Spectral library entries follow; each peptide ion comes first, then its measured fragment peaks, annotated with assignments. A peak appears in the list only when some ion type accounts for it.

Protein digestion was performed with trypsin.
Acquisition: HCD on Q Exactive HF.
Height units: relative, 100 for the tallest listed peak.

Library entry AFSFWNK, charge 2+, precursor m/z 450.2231
120.081, int 100 <immonium F>
129.102, int 8 <y1-H2O>
147.112, int 6 <y1>
159.091, int 19 <immonium W>
191.118, int 69 <a2>
219.113, int 7 <b2>
261.156, int 20 <y2>
447.237, int 6 <y3>
681.339, int 45 <y5>
Confidence: very high

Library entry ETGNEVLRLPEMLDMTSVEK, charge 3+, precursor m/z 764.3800
102.056, int 11 <a1>
104.053, int 22 <immonium M>
130.086, int 10 <y1-NH3>
147.114, int 22 <y1>
172.071, int 23 <GN internal>
199.107, int 14 <PE-CO internal>
203.102, int 43 <a2>
213.088, int 33 <b2-H2O>
227.102, int 28 <PE internal>
231.098, int 27 <b2>
258.144, int 20 <y2-H2O>
270.192, int 15 <LR internal>
276.155, int 27 <y2>
301.115, int 11 <GNE internal>
358.142, int 15 <PEM internal>
369.260, int 11 <VLR internal>
384.153, int 26 <b4-H2O>
385.137, int 13 <b4-NH3>
402.161, int 13 <b4>
441.228, int 29 <b8-H2O 2+>
462.255, int 24 <y4>
496.285, int 13 <RLPE internal>
513.195, int 92 <b5-H2O>
531.204, int 12 <b5>
563.304, int 31 <y5>
612.260, int 19 <b6-H2O>
640.300, int 36 <y11 2+>
694.342, int 49 <y6>
774.892, int 28 <y13 2+>
775.395, int 30 <y13 2+ 13C>
809.371, int 100 <y7>
831.433, int 97 <y14 2+>
880.967, int 82 <y15 2+>
899.460, int 15 <b8>
922.454, int 56 <y8>
936.484, int 10 <y16-H2O 2+>
945.491, int 34 <y16 2+>
994.530, int 31 <b9-H2O>
1002.516, int 21 <y17 2+>
1012.543, int 16 <b9>
1031.024, int 67 <y18 2+>
1053.493, int 36 <y9>
1182.542, int 19 <y10>
1220.628, int 28 <b11-H2O>
1279.589, int 48 <y11>
1351.663, int 14 <b12-H2O>
Confidence: very high

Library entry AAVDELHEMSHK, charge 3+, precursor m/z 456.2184
101.108, int 7 <immonium K>
110.072, int 35 <immonium H>
115.087, int 100 <a2>
129.102, int 59 <y1-H2O>
130.086, int 9 <y1-NH3>
143.081, int 47 <b2>
147.112, int 32 <y1>
284.171, int 8 <y2>
344.145, int 29 <VDE internal>
384.677, int 9 <y6 2+>
441.218, int 9 <y7 2+>
495.217, int 7 <DELH internal>
502.237, int 11 <y4>
505.735, int 13 <y8 2+>
563.253, int 53 <y9 2+>
612.788, int 45 <y10 2+>
631.286, int 32 <y5>
648.309, int 13 <y11 2+>
768.344, int 32 <y6>
881.422, int 9 <y7>
Confidence: very high